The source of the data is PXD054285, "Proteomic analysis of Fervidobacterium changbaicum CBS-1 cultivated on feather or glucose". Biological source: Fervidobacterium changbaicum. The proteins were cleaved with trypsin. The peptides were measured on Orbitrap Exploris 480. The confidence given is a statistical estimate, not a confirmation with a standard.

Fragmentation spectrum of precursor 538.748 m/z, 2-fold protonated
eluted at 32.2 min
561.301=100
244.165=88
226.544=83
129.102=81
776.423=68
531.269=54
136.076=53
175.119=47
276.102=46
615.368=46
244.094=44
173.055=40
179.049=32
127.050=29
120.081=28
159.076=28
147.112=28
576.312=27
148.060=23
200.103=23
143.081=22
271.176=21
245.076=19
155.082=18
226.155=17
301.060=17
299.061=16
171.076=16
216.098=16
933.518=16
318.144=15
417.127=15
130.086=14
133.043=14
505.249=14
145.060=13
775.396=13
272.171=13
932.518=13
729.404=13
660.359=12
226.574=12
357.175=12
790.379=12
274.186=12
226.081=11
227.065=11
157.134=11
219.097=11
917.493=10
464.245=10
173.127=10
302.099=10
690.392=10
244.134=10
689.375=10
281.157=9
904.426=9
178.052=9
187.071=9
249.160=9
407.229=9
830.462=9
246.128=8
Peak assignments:
147.112 y1
244.165 y2
407.229 y3
464.245 y4
561.301 y5
281.157 y5++
660.359 y6
775.396 y7
904.426 y8
173.055 b2
302.099 b3
417.127 b4
129.102 y1-H2O
130.086 y1-NH3
226.155 y2-H2O
145.060 a2
318.144 internal-PGY
136.076 imm(Y)
Possible identities:
  GDEDVPGYPK (0.99)
Mods: none; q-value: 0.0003; Source protein: M42 family peptidase (CBS1_04255, A0ABX5QRF8); Protein positions: 236-245; Peptide ends: one end was not made by the enzyme